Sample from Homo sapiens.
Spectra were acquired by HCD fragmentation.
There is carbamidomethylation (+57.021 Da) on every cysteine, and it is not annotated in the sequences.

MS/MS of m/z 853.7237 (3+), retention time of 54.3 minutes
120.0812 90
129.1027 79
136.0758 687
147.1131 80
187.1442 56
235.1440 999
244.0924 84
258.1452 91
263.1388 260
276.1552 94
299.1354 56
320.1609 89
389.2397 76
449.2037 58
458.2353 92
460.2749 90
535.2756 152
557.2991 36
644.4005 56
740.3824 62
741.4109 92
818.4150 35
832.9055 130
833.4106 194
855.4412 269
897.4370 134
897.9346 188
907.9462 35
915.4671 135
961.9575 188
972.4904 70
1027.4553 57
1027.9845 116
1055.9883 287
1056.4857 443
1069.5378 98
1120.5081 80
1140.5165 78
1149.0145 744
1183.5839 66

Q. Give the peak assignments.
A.
m/z 235.1440: a2
m/z 1149.0145: y21++
m/z 136.0758: imm(Y)
m/z 1056.4857: y19++ isotope
m/z 1055.9883: y19++
m/z 263.1388: b2
m/z 833.4106: y15++ isotope
m/z 961.9575: y17++
m/z 897.9346: y16++ isotope
m/z 897.4370: y16++
m/z 832.9055: y15++
m/z 276.1552: y2
m/z 741.4109: y7-H2O
m/z 258.1452: y2-H2O
m/z 120.0812: imm(F)
m/z 460.2749: y4
m/z 320.1609: b3
m/z 244.0924: int. GEG
m/z 1120.5081: y20++
m/z 147.1131: y1
m/z 129.1027: y1-H2O
m/z 1140.5165: y21-NH3++
m/z 389.2397: y3
m/z 449.2037: b4
m/z 644.4005: y6

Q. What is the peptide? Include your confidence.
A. YVGEGMEEGEFSEAREDLAALEK 0.99

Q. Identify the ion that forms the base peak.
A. m/z 235.1440 is labelled a2, which refers to the first 2 residues (YV), charge 1+, minus CO.

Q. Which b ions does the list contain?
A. b2, b3 and b4.

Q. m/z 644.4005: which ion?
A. The peak at m/z 644.4005 belongs to y6, i.e. the last 6 residues (LAALEK), charge 1+.

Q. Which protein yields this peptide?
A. Tubulin alpha-8 chain (TUBA8, Q9NY65), residues 408 to 430 (other genes whose proteins hold it: 3).